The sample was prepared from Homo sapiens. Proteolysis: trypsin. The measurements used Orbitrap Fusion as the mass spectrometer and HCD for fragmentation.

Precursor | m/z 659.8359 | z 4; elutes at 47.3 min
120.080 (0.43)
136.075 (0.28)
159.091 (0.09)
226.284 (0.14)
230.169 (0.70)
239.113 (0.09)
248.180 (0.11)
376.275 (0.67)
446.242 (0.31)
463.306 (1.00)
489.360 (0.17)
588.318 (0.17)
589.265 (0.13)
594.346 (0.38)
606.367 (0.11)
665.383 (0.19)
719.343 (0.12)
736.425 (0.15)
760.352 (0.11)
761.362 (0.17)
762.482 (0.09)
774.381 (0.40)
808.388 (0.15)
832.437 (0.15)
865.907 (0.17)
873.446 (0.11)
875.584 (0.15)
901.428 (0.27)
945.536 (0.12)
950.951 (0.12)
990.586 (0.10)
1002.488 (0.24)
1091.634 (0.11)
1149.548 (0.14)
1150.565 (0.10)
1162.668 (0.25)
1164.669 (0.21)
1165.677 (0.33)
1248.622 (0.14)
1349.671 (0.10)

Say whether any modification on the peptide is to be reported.
Yes, the following: a TMT 6/10/11-plex tag on the N-terminus and a TMT 6/10/11-plex tag on K21.

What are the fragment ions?
376.275: y1; 463.306: y2; 594.346: y3; 665.383: y4; 736.425: y5; 588.318: b4; 774.381: b6; 873.446: b7; 1002.488: b8; 1149.548: b9; 1248.622: b10; 1349.671: b11; 808.388: b13²⁺; 865.907: b14²⁺; 901.428: b15²⁺; 950.951: b16²⁺; 239.113: int(TH); 120.080: Imm-F; 230.169: intact tag

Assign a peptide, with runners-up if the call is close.
- (+229.16)-ATGEADVEFVTHEDAVAAMSK(+229.16) (0.99)

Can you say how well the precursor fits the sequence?
The m/z calculates to 659.8374, so the error is -2.3 ppm.

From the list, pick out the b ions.
b4, b6, b7, b8, b9, b10, b11, b13, b14, b15 and b16.

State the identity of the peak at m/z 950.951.
The ion b16²⁺ gives the peak at m/z 950.951; it corresponds to the first 16 residues (ATGEADVEFVTHEDAV), charge 2+.

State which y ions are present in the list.
y1, y2, y3, y4 and y5.